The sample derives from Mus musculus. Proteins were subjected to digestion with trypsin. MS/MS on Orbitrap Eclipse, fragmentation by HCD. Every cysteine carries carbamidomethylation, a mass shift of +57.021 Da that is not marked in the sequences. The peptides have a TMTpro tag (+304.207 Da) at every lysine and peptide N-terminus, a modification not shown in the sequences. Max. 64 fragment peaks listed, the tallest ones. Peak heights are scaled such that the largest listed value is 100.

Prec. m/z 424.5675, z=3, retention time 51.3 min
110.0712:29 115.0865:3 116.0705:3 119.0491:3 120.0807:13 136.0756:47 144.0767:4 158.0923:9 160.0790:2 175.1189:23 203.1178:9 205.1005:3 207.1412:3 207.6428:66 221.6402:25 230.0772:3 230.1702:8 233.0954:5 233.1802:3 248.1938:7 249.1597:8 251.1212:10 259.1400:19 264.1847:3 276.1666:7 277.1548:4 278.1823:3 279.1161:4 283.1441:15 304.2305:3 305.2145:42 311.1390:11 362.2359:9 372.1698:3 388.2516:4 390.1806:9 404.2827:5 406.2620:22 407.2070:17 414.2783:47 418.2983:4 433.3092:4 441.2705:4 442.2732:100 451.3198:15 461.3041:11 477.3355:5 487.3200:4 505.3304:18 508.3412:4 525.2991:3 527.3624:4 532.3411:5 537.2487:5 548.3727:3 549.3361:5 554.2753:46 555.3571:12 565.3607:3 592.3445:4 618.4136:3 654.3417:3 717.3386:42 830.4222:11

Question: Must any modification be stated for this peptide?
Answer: None to report.

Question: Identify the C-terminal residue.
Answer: Arginine (R)

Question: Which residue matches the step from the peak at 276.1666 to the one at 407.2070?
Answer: Gap of 131.0404 observed, consistent with residue mass 131.0405 for methionine (M).

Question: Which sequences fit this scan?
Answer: HLYFMTR, 99%

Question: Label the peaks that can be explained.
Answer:
| m/z | ion |
|---|---|
| 110.0712 | Imm-H |
| 120.0807 | Imm-F |
| 136.0756 | Imm-Y |
| 158.0923 | y1-NH3 |
| 175.1189 | y1 |
| 205.1005 | int(MT-CO) |
| 221.6402 | b1^2+ |
| 233.0954 | int(MT) |
| 249.1597 | int(LY-CO) |
| 251.1212 | int(FM-CO) |
| 259.1400 | y2-NH3 |
| 276.1666 | y2 |
| 277.1548 | int(LY) |
| 278.1823 | b2^2+ |
| 279.1161 | int(FM) |
| 283.1441 | int(YF-CO) |
| 305.2145 | whole tag |
| 311.1390 | int(YF) |
| 390.1806 | y3-NH3 |
| 407.2070 | y3 |
| 414.2783 | a1 |
| 442.2732 | b1 |
| 527.3624 | a2 |
| 537.2487 | y4-NH3 |
| 554.2753 | y4 |
| 555.3571 | b2 |
| 717.3386 | y5 |
| 830.4222 | y6 |

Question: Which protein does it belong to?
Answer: Peroxisomal acyl-coenzyme A oxidase 2 (Acox2, Q9QXD1), residues 67 to 73.